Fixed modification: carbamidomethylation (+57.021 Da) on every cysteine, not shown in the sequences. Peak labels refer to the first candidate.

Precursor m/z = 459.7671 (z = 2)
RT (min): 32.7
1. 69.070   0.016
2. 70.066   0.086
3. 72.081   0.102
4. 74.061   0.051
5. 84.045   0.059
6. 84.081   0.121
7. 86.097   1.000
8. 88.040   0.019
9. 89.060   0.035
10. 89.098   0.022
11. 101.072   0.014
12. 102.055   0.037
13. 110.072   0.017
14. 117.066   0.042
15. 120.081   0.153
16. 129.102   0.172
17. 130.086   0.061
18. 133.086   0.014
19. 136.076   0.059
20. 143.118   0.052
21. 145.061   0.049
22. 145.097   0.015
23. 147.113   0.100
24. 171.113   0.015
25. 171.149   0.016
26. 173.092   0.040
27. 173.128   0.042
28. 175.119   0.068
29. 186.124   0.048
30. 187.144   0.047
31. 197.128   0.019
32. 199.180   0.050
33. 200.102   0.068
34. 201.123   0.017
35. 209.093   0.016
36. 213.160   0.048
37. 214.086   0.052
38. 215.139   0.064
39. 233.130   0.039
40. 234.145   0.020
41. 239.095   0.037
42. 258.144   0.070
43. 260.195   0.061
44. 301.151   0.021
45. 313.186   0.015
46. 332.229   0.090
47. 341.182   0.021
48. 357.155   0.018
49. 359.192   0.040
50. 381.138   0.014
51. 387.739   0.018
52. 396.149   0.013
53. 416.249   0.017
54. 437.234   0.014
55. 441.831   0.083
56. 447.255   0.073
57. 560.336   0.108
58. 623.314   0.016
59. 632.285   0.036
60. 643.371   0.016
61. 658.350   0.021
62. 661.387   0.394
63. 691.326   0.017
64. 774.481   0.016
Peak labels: y1 at 147.113; y3 at 332.229; y4 at 447.255; y5 at 560.336; y6 at 661.387; y7^2 at 387.739; y8^2 at 416.249; b2 at 145.061; b3 at 258.144; b4 at 359.192; y1-18 at 129.102; y1-17 at 130.086; y6-18 at 643.371; b4-18 at 341.182; a2 at 117.066; int GI-28 at 143.118; int GI at 171.113; int GK at 186.124; int IT-28 at 187.144; int IT-18 at 197.128; int IT at 215.139; int DGK at 301.151; immonium T at 74.061; immonium K-17 at 84.081; immonium L/I at 86.097; immonium D at 88.040
Putative peptide: SGITLDGKK
How sure: 0.99
Chemical formula: C39H71N11O14 | Monoisotopic mass: 917.5182 Da | Error: +1.6 ppm | Explained intensity: 65% | Backbone bonds with an ion: 7 of 8 | Source protein: Monofunctional C1-tetrahydrofolate synthase, mitochondrial (Mthfd1l, Q3V3R1) | Residues: 213-221 | Organism: Mus musculus | Order not fixed by the main ion series: G7-K8

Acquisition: The sample comes from Mus musculus. Sample conditions: medium: heavy lysine (13C6-lysine) diet. Proteolytic enzyme: trypsin. Instrument: Q Exactive, HCD.